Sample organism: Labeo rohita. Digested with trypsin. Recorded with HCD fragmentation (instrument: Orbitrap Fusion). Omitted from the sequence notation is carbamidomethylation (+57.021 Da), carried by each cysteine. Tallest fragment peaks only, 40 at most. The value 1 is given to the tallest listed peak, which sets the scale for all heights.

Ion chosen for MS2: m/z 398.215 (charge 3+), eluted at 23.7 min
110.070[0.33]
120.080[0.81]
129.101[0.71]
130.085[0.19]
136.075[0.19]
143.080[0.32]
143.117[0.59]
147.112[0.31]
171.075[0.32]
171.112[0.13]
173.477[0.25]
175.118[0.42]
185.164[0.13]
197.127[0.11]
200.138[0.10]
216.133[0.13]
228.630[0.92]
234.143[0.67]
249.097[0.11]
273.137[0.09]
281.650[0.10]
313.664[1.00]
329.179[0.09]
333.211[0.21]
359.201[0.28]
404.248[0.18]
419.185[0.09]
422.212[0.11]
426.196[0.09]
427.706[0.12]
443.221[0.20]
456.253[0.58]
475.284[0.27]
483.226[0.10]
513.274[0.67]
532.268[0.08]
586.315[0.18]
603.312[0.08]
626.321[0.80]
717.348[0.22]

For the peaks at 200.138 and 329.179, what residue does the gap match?
Gap: 129.041 | Match: glutamate (E) | Residue mass: 129.043

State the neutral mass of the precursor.
1191.623 Da, which is the difference m/z − 1.00728 multiplied by 3.

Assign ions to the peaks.
147.112 y1 +K, 234.143 y2 +S, 333.211 y3 +V, 404.248 y4 +A, 475.284 y5 +A, 200.138 b2 +AK, 329.179 b3 +E, 443.221 b4 +N, 129.101 y1-H2O, 130.085 y1-NH3, 216.133 y2-H2O, 586.315 y6-NH3, 426.196 b4-NH3, 120.080 imm. F

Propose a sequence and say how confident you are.
AKENFQAAVSK, probability 99%

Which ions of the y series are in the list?
y1, y2, y3, y4 and y5.

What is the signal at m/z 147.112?
The signal at m/z 147.112 corresponds to y1, namely the last residue (K), charge 1+.

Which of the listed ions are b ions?
b2, b3 and b4.

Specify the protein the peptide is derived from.
Carnitine O-palmitoyltransferase 2, mitochondrial (H4Q32_007404, A0ABQ8MFU7), residues 443 to 453; it is shared, with other genes numbering 1.